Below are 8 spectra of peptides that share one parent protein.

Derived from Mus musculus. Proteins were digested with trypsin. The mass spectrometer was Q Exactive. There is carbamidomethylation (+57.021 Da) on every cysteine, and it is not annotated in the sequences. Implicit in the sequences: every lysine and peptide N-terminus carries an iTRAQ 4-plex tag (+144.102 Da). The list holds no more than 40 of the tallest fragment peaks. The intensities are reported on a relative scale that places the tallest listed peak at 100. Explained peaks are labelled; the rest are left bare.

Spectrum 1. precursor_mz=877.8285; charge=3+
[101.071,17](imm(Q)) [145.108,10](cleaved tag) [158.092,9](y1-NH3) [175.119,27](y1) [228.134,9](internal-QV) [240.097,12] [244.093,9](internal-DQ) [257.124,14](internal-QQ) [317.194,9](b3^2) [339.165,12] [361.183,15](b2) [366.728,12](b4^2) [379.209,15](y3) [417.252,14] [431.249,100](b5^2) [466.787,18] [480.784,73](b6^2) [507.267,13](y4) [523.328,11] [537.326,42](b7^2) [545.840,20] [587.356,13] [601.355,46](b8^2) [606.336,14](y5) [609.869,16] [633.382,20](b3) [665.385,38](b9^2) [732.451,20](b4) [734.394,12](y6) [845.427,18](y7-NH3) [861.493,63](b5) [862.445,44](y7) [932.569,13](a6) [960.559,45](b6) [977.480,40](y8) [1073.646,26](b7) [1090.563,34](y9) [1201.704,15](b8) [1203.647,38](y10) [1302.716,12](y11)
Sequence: TDKVEVLQQVLLDQQVQFGR 99%

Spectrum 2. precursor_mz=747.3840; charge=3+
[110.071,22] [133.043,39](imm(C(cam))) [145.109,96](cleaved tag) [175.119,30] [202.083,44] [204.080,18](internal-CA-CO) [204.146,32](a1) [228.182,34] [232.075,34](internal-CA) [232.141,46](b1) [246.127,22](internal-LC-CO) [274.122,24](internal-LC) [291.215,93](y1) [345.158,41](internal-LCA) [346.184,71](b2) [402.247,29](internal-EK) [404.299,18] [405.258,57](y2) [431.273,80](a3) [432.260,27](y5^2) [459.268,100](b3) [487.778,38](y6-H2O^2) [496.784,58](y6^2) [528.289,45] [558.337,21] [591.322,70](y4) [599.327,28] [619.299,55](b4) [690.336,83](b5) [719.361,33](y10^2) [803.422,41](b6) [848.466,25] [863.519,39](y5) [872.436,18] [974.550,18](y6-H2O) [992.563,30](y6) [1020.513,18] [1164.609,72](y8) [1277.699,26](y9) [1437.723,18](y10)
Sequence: SNLCALCIGDEKGENK 99%

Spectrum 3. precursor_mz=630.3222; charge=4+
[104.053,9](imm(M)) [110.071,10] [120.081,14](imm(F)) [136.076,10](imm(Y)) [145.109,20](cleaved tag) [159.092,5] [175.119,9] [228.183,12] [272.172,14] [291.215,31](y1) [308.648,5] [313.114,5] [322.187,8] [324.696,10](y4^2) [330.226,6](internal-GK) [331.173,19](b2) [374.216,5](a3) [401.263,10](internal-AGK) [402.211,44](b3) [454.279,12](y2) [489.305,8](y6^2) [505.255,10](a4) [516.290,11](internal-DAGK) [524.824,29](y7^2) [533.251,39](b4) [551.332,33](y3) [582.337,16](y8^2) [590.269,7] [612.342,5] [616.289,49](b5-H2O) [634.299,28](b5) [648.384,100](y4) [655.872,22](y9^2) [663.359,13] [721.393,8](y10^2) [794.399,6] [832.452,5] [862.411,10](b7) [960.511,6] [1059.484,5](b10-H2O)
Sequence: ADAMTLDGGTMFDAGKPPYK 99%

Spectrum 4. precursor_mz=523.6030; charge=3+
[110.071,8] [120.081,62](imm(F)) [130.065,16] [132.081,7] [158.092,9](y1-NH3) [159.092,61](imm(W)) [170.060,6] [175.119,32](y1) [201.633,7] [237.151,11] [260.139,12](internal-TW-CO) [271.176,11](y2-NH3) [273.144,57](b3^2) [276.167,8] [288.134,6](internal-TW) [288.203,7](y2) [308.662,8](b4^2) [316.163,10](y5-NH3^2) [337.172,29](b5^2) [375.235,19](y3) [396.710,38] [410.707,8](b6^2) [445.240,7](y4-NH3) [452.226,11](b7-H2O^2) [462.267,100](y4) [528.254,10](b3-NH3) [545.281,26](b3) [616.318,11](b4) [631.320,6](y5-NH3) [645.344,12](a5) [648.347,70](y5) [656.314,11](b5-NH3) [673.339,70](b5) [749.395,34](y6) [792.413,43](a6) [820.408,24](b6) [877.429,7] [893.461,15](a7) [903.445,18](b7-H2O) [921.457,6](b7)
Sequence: REDAGFTWSSLR 99%

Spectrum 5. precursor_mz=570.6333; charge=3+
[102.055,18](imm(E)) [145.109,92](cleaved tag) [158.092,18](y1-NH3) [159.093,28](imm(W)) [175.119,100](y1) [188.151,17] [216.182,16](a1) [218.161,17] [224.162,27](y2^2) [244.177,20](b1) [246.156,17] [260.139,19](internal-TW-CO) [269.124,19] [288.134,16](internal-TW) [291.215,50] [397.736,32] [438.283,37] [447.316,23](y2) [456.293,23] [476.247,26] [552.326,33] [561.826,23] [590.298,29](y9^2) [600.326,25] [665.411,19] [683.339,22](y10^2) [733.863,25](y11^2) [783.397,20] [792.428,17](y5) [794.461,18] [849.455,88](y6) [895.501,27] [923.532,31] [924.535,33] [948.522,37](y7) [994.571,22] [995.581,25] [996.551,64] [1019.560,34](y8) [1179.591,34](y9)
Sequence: VTWCAVGSEEKR 99%

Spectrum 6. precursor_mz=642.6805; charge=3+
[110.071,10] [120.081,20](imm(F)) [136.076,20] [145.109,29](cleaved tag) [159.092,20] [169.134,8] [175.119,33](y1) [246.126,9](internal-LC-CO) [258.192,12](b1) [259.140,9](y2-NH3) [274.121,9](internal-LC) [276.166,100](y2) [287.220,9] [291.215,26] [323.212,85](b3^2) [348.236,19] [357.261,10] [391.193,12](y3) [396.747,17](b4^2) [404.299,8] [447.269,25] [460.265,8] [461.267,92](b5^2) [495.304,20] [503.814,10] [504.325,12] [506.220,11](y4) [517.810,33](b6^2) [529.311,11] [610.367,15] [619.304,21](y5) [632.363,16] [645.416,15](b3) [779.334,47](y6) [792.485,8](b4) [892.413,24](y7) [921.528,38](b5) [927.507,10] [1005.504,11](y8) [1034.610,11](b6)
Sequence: LKDFELLCLDDTR 99%

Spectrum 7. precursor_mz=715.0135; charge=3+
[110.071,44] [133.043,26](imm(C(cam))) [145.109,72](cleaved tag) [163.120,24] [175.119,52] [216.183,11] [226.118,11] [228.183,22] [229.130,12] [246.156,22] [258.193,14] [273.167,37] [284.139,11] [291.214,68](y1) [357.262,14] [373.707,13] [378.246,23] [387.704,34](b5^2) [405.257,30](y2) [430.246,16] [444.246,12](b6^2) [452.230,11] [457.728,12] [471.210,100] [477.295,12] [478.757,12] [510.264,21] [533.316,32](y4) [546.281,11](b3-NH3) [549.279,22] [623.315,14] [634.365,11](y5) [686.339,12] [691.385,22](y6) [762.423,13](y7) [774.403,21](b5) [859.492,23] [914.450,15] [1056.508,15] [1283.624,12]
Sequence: DRFPNLCSSCAGTGANK 99%

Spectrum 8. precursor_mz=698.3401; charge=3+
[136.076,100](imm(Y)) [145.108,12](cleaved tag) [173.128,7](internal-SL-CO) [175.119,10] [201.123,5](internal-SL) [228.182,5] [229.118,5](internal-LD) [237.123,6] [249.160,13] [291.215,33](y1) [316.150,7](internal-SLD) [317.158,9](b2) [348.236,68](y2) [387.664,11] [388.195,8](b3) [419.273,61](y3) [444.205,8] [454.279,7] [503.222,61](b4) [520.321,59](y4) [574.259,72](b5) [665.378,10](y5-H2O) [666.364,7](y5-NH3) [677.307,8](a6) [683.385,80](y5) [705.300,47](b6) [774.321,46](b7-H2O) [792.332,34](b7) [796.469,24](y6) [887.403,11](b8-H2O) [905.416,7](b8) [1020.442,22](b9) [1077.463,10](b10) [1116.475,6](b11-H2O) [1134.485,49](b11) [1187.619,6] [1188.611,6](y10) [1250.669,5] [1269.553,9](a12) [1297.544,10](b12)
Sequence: GDADAMSLDGGYIYTAGK 99%

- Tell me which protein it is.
  Lactotransferrin (Ltf, P08071).

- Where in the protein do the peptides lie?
  ADAMTLDGGTMFDAGKPPYK (72-91), DRFPNLCSSCAGTGANK (182-198), VTWCAVGSEEKR (363-374), GDADAMSLDGGYIYTAGK (405-422), REDAGFTWSSLR (459-470), SNLCALCIGDEKGENK (517-532), LKDFELLCLDDTR (584-596), TDKVEVLQQVLLDQQVQFGR (619-638).

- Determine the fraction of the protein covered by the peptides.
  18% of the protein: 128 of 707 residues.